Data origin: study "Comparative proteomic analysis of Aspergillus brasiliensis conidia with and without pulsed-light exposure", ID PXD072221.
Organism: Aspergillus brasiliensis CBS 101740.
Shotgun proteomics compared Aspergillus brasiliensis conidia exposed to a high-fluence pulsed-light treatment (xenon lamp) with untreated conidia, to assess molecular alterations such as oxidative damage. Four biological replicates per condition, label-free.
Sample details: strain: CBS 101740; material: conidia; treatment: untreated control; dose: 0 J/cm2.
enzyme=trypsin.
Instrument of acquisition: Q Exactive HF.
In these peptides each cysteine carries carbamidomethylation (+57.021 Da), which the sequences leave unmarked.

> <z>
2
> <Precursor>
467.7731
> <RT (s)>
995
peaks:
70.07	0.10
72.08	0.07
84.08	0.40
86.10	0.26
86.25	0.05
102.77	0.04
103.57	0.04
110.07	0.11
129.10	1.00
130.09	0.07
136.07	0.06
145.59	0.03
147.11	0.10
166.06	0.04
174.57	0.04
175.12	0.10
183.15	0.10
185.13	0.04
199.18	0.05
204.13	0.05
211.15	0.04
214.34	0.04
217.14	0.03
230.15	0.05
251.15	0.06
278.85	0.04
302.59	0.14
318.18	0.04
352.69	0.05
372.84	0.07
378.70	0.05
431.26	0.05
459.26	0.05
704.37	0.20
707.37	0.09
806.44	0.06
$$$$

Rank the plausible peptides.
1) KVFEIGNK: 99%

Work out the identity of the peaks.
ion	m/z
y(1)-H2O	129.10
immonium K-NH3	84.08
immonium L/I	86.10
y(1)	147.11
y(6)	707.37
immonium V	72.08
y(1)-NH3	130.09
y(7)	806.44
precursor-NH3^2	459.26
y(4)	431.26
y(3)	318.18
b(2)-NH3	211.15